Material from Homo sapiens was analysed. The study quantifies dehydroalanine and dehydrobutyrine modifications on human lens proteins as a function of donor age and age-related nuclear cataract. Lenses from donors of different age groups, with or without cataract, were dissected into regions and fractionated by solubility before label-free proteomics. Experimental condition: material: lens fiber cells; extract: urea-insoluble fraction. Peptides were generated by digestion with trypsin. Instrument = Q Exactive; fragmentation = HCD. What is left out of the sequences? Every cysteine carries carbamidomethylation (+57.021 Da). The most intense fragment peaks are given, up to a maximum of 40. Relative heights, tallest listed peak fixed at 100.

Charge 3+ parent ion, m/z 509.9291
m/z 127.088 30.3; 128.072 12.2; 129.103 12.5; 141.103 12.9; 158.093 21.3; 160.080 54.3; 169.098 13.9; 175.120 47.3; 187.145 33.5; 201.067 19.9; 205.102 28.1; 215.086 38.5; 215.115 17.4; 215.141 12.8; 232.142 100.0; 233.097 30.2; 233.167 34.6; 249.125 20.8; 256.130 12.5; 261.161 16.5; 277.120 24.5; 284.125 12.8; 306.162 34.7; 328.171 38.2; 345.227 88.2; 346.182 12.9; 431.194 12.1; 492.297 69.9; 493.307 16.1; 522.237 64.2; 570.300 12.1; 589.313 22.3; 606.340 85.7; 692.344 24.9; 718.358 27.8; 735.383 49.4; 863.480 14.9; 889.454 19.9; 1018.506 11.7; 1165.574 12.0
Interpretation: MTIFEK(+43.01)ENFIGR
Confidence in the match: 0.90
Formula: C68H106N18O20S
Monoisotopic mass: 1526.7551 Da
Mass error: +6.7 ppm
Bond coverage: 8 of 11
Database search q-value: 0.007
Protein: Beta-crystallin A3 (CRYBA1, P05813)
Protein positions: 126-137
Species: Homo sapiens
Precursor neutral mass: 1526.765 Da
Order not fixed by the main ion series: M1-T2, F4-K6
Fragment ions:
158.093	y1-NH3
175.120	y1
187.145	int(TI-CO)
205.102	a2
215.086	b2-H2O
215.115	y2-NH3
215.141	int(TI)
232.142	y2
233.097	b2
233.167	int(IF-CO)
249.125	int(FE-CO)
261.161	int(IF)
277.120	int(FE)
328.171	b3-H2O
345.227	y3
346.182	b3
492.297	y4
589.313	y5-NH3
606.340	y5
718.358	y6-NH3
735.383	y6
889.454	y7-NH3
1018.506	y8-NH3
1165.574	y9-NH3